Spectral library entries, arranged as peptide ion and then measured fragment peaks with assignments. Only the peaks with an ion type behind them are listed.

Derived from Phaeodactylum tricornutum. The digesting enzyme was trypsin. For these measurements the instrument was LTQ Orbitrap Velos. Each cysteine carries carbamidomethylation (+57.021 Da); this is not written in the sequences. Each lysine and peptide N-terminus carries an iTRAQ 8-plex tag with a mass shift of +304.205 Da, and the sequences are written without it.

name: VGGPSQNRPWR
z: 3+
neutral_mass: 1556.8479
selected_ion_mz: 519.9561
peaks:
- [112.09, 7.7, "imm. R-NH3"]
- [175.12, 52.4, "y1"]
- [404.28, 53.4, "b1"]
- [441.22, 10.7, "y3-NH3"]
- [458.25, 56.1, "y3"]
- [461.30, 22.0, "b2"]
- [512.26, 21.4, "y8-NH3 2+"]
- [513.95, 14.0, "prec-H2O 3+"]
- [514.28, 23.6, "prec-NH3 3+"]
- [518.32, 72.4, "b3"]
- [549.28, 16.7, "y9 2+"]
- [550.81, 9.3, "b8 2+"]
- [577.79, 100.0, "y10 2+"]
- [597.32, 8.9, "y4-NH3"]
- [692.38, 14.1, "b10 2+"]
- [711.37, 30.8, "y5-NH3"]
- [839.42, 13.7, "y6-NH3"]
- [926.46, 20.1, "y7-NH3"]
- [1137.55, 13.0, "y10-NH3"]
Probability: 0.99